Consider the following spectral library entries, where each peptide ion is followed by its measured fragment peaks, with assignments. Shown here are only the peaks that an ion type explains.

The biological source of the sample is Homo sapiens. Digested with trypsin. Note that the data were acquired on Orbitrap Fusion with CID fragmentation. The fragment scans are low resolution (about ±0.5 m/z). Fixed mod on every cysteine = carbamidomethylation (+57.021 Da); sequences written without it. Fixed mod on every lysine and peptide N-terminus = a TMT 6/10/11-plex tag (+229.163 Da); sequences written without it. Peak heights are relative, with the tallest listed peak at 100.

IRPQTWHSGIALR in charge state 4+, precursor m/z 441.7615
288.3 2 y2
359.2 14 y3
383.7 11 b7+++
412.7 17 b8+++
437.4 100 prec-H2O++++
454.3 11 y4-H2O
472.4 12 y4
529.4 12 y5
575.0 16 b7++
616.4 8 y6
617.4 2 y6 M+1
Reliability: very strong

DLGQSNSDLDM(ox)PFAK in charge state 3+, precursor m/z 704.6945
346.4 69 y4++
376.3 41 y1
377.2 8 y1 M+1
419.8 30 y5++
447.4 66 y2
458.3 6 b2
466.3 11 b7++
477.3 6 y6++
515.3 10 b3
523.8 11 b8++
533.8 6 y7++
580.6 11 b9++
594.3 18 y3
629.1 9 b10-H2O++
634.9 13 y9++
637.8 13 b10++
643.4 21 b4
644.5 10 b4 M+1
674.5 14 y4-NH3
691.4 100 y4
711.6 6 b11++
730.4 10 b5
735.4 7 y11++
824.5 11 b13-H2O++
828.0 6 y13++
833.5 13 b13++
838.4 10 y5
844.4 15 b6
845.5 9 b6 M+1
860.0 14 b14-H2O++
869.1 34 b14++
1046.5 9 b8
1047.4 6 b8 M+1
1159.6 11 b9
1160.7 8 b9 M+1
1274.7 13 b10
1421.6 31 b11
1422.7 17 b11 M+1
Reliability: very strong

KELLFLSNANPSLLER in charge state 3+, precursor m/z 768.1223
358.8 34 b2++
415.4 30 b3++
417.2 6 y3
471.9 59 b4++
530.4 6 y4
545.4 73 b5++
602.2 100 b6++
645.6 45 b7++
693.6 22 b8-H2O++
702.4 32 b8++
714.5 60 y6
715.5 24 y6 M+1
738.2 73 b9++
762.5 29 prec-H2O+++
795.2 84 b10++
828.5 40 y7
899.5 25 y8
900.6 10 y8 M+1
934.8 14 b13-H2O++
942.8 9 b4
943.8 11 b13++
1000.4 9 b14++
1013.6 28 y9
1014.6 10 y9 M+1
1064.5 11 b15++
1089.8 8 b5
1100.6 47 y10
1101.6 20 y10 M+1
1213.7 15 y11
1214.6 8 y11 M+1
1360.8 8 y12
1361.7 7 y12 M+1
Reliability: very strong

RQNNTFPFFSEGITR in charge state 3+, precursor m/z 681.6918
371.8 14 b4++
386.2 12 b1
422.4 45 b5++
446.2 45 y4
447.2 10 y4 M+1
495.8 83 b6++
527.4 36 y9++
544.4 23 b7++
575.3 10 y5
662.4 40 y6
663.4 17 y6 M+1
691.3 9 b9++
735.0 16 b10++
790.6 10 b11-H2O++
799.5 46 b11++
809.5 47 y7
810.5 23 y7 M+1
828.2 34 b12++
843.5 8 b5
884.7 19 b13++
935.2 27 b14++
956.5 31 y8
957.5 12 y8 M+1
990.5 34 b6
991.5 15 b6 M+1
1053.6 100 y9
1054.6 52 y9 M+1
1200.6 8 y10
Reliability: very strong

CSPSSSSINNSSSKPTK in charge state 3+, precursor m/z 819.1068
362.2 5 a1
376.1 5 y1
390.2 7 b1
449.2 5 a2
477.2 14 b2 or y2
574.4 35 y3
653.9 13 y8++
710.9 13 y9++
748.3 5 b5
767.8 5 y10++
807.4 23 a6
813.3 28 prec-H2O+++
854.7 9 y12++
941.8 40 y14++ or b14++
990.1 25 b15++ or y15++
1033.8 16 y16++
1040.7 15 b16++
1105.6 7 y6
1149.5 100 b9
1150.5 22 b9 M+1
Reliability: very strong

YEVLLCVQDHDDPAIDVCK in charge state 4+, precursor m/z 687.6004
376.3 57 y1
377.2 11 y1 M+1
536.3 100 y2
537.4 14 y2 M+1
635.4 13 y3
750.2 18 y4
757.7 15 y11++
847.5 33 b5
858.8 16 b12++
943.2 71 b14++
999.7 30 b15++
1057.2 89 b16++
1106.8 23 b17++ or b7
Reliability: very strong